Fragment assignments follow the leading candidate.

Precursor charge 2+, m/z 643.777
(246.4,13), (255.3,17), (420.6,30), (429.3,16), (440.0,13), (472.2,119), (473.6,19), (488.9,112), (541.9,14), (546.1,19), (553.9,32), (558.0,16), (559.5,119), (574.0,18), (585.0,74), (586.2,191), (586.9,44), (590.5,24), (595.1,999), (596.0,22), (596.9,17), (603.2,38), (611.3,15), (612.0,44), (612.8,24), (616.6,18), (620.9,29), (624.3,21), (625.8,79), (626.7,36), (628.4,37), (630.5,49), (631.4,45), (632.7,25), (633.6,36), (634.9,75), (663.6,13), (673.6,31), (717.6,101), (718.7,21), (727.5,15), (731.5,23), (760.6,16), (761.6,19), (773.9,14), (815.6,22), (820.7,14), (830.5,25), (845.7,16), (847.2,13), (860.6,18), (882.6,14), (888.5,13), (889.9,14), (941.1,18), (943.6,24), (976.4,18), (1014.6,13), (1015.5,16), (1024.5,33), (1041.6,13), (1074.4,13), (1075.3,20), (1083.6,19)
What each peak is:
- y4, 472.2
- y5, 559.5
- y6, 673.6
- b7, 815.6
- y9-98(2+), 488.9
- b4-98, 429.3
- b6-98, 630.5
- b7-98, 717.6
- b9-98, 943.6
- b9-17, 1024.5
- b10-98, 1014.6
- precursor-98(2+), 595.1
- b7-98+i, 718.7
Shortlist:
1) VLS[+79.9663]M[+15.9949]SNSPEAR (0.75)
2) VLSM[+15.9949]S[+79.9663]NSPEAR (0.20)
Localization is not certain.
Protein's organism: Arabidopsis thaliana
Observed mass: 1285.539 Da

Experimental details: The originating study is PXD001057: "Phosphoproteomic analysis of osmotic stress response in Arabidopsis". Taxon: Arabidopsis thaliana. The study identifies Arabidopsis proteins whose phosphorylation changes quickly after hyperosmotic stress (5 min of 0.3 M mannitol). Discovery runs used reciprocal 15N metabolic labeling, each run mixing a treated and a control sample. SCX fractions of the soluble fraction were TiO2-enriched and analysed on an LTQ Orbitrap; targeted SRM validation was done separately. Data acquired on LTQ Orbitrap. MS2 resolution: low (0.5 m/z tolerance).